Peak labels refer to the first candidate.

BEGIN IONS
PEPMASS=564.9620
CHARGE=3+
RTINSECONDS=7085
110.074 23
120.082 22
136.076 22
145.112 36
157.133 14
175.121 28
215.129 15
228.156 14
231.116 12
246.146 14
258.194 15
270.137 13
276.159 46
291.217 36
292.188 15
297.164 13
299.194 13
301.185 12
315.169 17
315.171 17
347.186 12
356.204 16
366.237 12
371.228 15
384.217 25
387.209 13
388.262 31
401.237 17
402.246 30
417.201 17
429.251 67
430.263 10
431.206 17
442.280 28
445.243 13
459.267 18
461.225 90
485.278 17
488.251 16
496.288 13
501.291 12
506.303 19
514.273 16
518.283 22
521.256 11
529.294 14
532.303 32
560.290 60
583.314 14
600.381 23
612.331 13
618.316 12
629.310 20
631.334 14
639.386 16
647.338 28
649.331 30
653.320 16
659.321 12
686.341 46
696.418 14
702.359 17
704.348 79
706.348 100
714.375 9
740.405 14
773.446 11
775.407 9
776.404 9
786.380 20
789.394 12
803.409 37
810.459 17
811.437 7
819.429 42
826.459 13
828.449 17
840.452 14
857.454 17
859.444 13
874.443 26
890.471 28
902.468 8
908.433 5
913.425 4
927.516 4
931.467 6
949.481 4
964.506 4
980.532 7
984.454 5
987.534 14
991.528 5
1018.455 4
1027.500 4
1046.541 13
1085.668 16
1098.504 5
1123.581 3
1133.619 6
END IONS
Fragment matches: 175.12: y1 +R; 518.28: y4 +IET; 649.33: y5 +M; 706.35: y6 +G; 819.43: y7 +L; 890.47: y8 +A; 1046.54: y10 +GV; 1133.62: y11 +S; 347.19: b2 +[iTRAQ4plex]-MA; 461.23: b3 +N; 560.29: b4 +V; 647.34: b5 +S; 704.35: b6 +G; 803.41: b7 +V; 874.44: b8 +A; 987.53: b9 +L; 631.33: y5-18; 629.31: b5-18; 686.34: b6-18; 786.38: b7-17; 532.30: a4
Top candidate: [iTRAQ4plex]-MANVSGVALGMIETR
Match probability: 99%
Mods: an iTRAQ 4-plex tag on the N-terminus
Theoretical neutral mass: 1691.8820 Da
Explained intensity: 38%
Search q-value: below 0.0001
Observed mass: 1691.864 Da
Stretches of unproven order: M1-A2, I12-T14

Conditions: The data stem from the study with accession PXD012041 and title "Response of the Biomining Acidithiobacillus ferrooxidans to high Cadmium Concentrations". Sample organism: Acidithiobacillus ferrooxidans ATCC 53993. Experimental condition: strain: ATCC 53993; material: cells; itraq mix: control (114), adapted to 100 mM CdSO4 (115), 60 min shock in 75 mM CdSO4 (116). Proteins were subjected to digestion with trypsin. The instrument used was TripleTOF 5600.